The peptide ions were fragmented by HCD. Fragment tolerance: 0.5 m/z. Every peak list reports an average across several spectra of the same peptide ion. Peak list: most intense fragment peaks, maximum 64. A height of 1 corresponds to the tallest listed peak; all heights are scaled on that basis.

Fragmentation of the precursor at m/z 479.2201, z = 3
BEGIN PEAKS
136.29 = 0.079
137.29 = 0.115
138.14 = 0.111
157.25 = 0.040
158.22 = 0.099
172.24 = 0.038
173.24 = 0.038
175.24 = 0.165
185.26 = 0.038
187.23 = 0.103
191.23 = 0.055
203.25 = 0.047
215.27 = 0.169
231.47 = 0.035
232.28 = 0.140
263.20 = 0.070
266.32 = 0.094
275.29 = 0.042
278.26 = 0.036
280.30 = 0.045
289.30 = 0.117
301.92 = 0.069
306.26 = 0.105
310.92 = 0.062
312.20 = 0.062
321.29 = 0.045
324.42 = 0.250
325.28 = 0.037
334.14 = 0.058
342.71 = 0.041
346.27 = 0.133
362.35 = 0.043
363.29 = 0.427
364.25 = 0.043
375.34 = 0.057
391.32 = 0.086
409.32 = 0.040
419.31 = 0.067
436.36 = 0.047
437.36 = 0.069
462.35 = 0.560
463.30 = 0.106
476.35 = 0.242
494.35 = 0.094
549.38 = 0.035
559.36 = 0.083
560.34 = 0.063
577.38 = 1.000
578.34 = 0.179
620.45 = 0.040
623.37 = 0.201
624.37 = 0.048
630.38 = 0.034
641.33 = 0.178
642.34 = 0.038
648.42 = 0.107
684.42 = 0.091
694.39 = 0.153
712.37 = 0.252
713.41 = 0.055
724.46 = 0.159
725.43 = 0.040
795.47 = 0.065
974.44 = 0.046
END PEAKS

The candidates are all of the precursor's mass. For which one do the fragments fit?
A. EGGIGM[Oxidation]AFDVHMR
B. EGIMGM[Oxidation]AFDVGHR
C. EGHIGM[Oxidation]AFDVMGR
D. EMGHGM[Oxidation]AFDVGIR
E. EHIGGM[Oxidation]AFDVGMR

C. The counts of b and y ions that match are 3 for A, 4 for B, 18 for C, 5 for D and 16 for E.

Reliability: 99%
What each peak is:
- 175.24: y1
- 232.28: y2
- 363.29: y3
- 462.35: y4
- 577.38: y5
- 289.30: y5(2+)
- 724.46: y6
- 795.47: y7
- 187.23: b2
- 437.36: b4
- 494.35: b5
- 641.33: b6
- 321.29: b6(2+)
- 712.37: b7
- 974.44: b9
- 157.25: y1-H2O
- 158.22: y1-NH3
- 215.27: y2-NH3
- 346.27: y3-NH3
- 559.36: y5-H2O
- 306.26: b3-H2O
- 419.31: b4-H2O
- 476.35: b5-H2O
- 623.37: b6-H2O
- 694.39: b7-H2O
- 409.32: a4
- 364.25: y3 iso1
- 463.30: y4 iso1
- 578.34: y5 iso1
- 624.37: b6-H2O iso1
- 642.34: b6 iso1
- 713.41: b7 iso1
- 725.43: y6 iso1